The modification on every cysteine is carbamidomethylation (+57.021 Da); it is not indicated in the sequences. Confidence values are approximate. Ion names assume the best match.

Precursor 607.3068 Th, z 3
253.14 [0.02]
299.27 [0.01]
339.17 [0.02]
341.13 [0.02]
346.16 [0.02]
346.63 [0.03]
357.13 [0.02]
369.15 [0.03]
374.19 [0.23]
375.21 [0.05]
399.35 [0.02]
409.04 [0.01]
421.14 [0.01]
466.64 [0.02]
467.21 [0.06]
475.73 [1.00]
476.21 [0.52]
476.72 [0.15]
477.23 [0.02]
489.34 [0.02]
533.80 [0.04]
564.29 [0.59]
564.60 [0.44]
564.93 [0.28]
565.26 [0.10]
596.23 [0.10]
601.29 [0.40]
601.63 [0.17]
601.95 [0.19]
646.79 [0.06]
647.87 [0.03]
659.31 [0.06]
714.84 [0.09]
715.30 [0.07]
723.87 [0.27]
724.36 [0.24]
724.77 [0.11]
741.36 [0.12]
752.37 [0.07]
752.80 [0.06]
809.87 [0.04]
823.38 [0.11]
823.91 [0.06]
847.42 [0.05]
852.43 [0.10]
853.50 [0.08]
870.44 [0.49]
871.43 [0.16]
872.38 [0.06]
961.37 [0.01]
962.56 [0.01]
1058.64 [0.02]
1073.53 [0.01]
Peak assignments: 374.19 y3 +AQR; 489.34 y4 +D; 475.73 y8 2+; 646.79 y11 2+ +QVD; 564.29 y14 3+ +LRE; 870.44 b7; 723.87 b12 2+; 823.38 b14 2+ +AQ; 852.43 b7-H2O; 714.84 b12-H2O 2+; 601.29 parent-H2O 3+; 375.21 y3 isotope; 871.43 b7 isotope
Best match: ELREQVDYARADAQR (confidence 90%)
Elemental formula: C75H122N26O27 | Calculated monoisotopic mass: 1818.8973 Da | Precursor mass error: +0.7 ppm | Intensity explained: 51% | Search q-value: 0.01 | Observed mass: 1818.899 Da | Residues whose order the peaks leave open: L2-E4, Q5-D7, Y8-A11, A13-Q14

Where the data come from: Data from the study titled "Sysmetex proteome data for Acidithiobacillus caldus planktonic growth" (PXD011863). In terms of species, the sample is from Acidithiobacillus caldus. The sample: material: planktonic cells. The protein sample was treated with trypsin for digestion. Instrument used: LTQ Orbitrap Elite. The fragment scans are low resolution (about ±0.5 m/z).